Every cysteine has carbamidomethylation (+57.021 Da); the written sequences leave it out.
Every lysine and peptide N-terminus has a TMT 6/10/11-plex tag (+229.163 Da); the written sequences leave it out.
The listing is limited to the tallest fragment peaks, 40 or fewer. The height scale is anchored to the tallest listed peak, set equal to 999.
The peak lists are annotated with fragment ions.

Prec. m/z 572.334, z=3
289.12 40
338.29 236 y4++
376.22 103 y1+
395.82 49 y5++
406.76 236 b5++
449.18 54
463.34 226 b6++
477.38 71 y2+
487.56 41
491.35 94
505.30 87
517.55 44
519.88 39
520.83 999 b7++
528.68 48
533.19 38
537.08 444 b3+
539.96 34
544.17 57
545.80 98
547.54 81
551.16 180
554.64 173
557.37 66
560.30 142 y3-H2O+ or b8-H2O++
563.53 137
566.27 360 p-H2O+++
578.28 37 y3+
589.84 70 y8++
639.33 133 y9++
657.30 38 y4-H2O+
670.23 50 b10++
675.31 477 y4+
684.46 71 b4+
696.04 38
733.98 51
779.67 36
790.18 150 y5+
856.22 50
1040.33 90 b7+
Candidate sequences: {"AHVFQIDPTTK": "99%"}
Modified residues: only the fixed ones
Formula: C73[13C]8H129N17[15N]2O21
Bond coverage: 9 of 10
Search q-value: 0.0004
Source protein: Homer protein homolog 3 (Homer3, Q99JP6)
Species: Mus musculus
Neutral mass: 1713.980 Da
Order taken from the database: A1-H2

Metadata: Biological source: Mus musculus. Proteolytic enzyme: trypsin. The peptide ions were fragmented by CID. Fragments were measured at unit resolution, so match them within 0.5 m/z.